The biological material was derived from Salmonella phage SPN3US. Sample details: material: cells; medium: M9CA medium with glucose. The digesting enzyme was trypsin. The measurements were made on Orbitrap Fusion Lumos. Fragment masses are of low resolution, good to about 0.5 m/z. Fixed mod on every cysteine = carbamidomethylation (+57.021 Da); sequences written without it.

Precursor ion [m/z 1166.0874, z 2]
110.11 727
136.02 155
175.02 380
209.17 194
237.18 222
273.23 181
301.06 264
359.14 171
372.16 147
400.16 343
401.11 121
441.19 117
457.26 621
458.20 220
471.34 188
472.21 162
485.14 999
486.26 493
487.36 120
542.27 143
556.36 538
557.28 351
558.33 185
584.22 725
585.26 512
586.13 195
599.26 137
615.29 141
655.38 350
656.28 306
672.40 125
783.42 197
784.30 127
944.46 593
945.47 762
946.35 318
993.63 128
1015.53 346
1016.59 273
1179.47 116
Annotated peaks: 110.11: immonium H, 136.02: immonium Y, 175.02: y1, 359.14: y3, 457.26: a4, 485.14: b4, 558.33: y5, 584.22: b5, 615.29: y6, 655.38: b6, 783.42: b7, 784.30: b7+i, 944.46: y9, 1015.53: y10, 1016.59: y10+i
Candidate sequences: {"LAYHVAQGANQYAPMTGAQALR": "99%"}
Mass error: +0.5 ppm
Explained intensity: 48%
Backbone bonds with an ion: 10 of 21
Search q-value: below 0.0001
Stretches of unproven order: L1-H4, G8-Y12, P14-T16, A18-Q19, A20-L21